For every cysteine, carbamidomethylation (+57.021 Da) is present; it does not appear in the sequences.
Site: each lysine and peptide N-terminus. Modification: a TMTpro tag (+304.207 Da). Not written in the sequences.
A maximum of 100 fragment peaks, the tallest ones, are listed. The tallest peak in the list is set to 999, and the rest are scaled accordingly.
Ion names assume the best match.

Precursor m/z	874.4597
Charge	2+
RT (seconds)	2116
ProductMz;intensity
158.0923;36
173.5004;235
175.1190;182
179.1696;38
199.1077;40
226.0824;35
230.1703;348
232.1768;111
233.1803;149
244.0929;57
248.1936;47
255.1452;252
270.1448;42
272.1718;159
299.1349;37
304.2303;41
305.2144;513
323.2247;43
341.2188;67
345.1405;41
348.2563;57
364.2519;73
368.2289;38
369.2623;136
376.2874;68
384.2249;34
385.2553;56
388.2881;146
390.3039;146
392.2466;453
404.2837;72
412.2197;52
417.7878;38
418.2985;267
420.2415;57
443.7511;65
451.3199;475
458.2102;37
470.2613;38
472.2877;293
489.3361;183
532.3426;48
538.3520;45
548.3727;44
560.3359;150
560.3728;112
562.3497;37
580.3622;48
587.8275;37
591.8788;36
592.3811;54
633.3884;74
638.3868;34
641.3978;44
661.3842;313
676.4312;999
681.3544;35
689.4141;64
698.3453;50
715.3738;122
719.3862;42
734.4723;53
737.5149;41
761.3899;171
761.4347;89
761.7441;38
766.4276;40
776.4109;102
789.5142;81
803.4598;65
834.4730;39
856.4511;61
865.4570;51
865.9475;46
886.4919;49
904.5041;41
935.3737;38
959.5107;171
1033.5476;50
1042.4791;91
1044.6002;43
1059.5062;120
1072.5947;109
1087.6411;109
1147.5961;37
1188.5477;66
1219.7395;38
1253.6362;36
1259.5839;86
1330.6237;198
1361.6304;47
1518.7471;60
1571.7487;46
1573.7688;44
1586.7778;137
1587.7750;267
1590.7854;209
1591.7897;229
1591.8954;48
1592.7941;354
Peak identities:
158.0923,y1-NH3
175.1190,y1
255.1452,y2-NH3
272.1718,y2
305.2144,whole tag
345.1405,int ENT
368.2289,y3-NH3
385.2553,y3
390.3039,a1
418.2985,b1
472.2877,y4
489.3361,b2
560.3728,b3
689.4141,b4
698.3453,y6-NH3
715.3738,y6
803.4598,b5
865.4570,prec-H2O++
865.9475,prec-NH3++
886.4919,b6-H2O
904.5041,b6
1033.5476,b7
1042.4791,y9-NH3
1059.5062,y9
1147.5961,b8
1188.5477,y10
1259.5839,y11
1330.6237,y12
Call: LAAENTENESLPR
Certainty: firm
Could also be: none close
Molecular formula: C67[13C]7H123N19[15N]2O27; Theoretical neutral mass: 1746.9073 Da; Precursor error: -1.4 ppm; Intensity explained: 30%; Bonds covered: 12 of 12; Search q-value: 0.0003; Residues the ladder does not order: none

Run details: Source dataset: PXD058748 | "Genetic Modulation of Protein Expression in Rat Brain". The specimen is from Rattus norvegicus. Proteins were digested with trypsin. Acquisition: HCD on Orbitrap Fusion.